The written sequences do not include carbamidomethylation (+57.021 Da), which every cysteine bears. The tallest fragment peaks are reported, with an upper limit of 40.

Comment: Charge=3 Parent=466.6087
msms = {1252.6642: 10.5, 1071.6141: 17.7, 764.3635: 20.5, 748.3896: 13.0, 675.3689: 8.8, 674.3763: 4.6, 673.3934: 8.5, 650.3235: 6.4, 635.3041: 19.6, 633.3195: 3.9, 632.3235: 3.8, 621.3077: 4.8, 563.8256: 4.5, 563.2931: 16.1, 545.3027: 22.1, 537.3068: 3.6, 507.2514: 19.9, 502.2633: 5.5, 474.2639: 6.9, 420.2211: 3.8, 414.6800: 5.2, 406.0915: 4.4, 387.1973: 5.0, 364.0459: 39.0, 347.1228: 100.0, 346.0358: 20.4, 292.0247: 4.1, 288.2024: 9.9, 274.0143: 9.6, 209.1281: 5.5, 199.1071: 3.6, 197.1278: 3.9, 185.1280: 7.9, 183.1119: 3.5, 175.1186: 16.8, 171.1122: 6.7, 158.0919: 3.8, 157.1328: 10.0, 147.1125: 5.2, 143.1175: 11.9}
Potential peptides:
- KPTPSTLKAGELR, very high, 99%
Modified residues: none
Precursor mass error: +0.3 ppm
Explained intensity: 19%
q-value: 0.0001
Source protein: Collagen alpha-1(IV) chain (COL4A1, P02462)
Measured neutral mass: 1396.804 Da
Order not shown by the fragments: K1-T3, P4-L7
Fragment annotation:
ion	m/z
y1-NH3	158.0919
y1	175.1186
y3 2+	209.1281
y2	288.2024
y4	474.2639
y5	545.3027
y6	673.3934
y10	1071.6141

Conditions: Species of origin: Homo sapiens. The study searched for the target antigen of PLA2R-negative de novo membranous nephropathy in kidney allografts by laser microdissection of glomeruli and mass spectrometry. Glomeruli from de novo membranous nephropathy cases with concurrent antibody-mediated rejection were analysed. Conditions of this sample: material: kidney allograft glomeruli (laser-microdissected, FFPE). enzyme=trypsin. Instrument | Q Exactive.